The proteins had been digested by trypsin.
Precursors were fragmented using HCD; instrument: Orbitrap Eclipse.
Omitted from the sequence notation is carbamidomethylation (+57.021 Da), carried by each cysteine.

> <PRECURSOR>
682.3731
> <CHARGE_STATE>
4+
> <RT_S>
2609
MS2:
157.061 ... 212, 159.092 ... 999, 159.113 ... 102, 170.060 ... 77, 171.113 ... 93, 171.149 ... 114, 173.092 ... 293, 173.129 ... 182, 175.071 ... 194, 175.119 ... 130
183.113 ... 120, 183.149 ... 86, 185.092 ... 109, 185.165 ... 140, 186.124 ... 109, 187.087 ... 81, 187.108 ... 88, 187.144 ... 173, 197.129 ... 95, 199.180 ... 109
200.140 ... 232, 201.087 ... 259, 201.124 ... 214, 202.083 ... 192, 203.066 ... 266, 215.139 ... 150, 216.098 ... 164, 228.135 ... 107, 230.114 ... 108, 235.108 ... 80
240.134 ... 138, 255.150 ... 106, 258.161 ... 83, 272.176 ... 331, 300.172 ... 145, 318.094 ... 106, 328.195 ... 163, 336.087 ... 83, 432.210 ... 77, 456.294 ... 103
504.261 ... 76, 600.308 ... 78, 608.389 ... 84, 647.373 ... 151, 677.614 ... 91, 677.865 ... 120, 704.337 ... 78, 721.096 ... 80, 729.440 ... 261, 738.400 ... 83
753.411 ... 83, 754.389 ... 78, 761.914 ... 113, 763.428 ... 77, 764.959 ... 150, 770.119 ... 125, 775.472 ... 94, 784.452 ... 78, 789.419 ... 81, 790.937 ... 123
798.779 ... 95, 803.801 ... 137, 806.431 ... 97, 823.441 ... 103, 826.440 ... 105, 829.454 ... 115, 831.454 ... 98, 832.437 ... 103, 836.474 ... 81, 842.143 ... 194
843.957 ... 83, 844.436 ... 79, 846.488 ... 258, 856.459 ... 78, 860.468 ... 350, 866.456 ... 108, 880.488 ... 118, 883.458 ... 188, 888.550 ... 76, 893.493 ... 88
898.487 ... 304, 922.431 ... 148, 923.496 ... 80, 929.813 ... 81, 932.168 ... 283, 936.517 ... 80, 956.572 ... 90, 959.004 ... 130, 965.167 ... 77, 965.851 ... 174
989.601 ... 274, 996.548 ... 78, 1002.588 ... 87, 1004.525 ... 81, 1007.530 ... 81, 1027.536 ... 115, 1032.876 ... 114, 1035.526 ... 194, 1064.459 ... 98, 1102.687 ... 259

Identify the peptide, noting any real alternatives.
SDDTFVRTIYAGNAILTLKSKDAVK
Certainty: near certain

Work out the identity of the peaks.
159.113 y3++ +AVK
647.373 y6 +SKD
775.472 y7 +K
888.550 y8 +L
989.601 y9 +T
1102.687 y10 +L
608.389 y11++ +I
729.440 y14++ +GNA
764.959 y15++ +A
846.488 y16++ +Y
721.096 y20+++
770.119 y21+++ +F
803.801 y22+++ +T
842.143 y23+++ +D
880.488 y24+++ +D
203.066 b2 +SD
318.094 b3 +D
922.431 b8
175.071 a2

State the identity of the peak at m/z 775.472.
The peak at m/z 775.472 is assigned to y7, which represents the last 7 residues (KSKDAVK), charge 1+.

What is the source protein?
LD07532p (wal, Q7KLW5), residues 149 to 173.

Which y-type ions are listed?
y3, y6, y7, y8, y9, y10, y11, y14, y15, y16, y20, y21, y22, y23 and y24.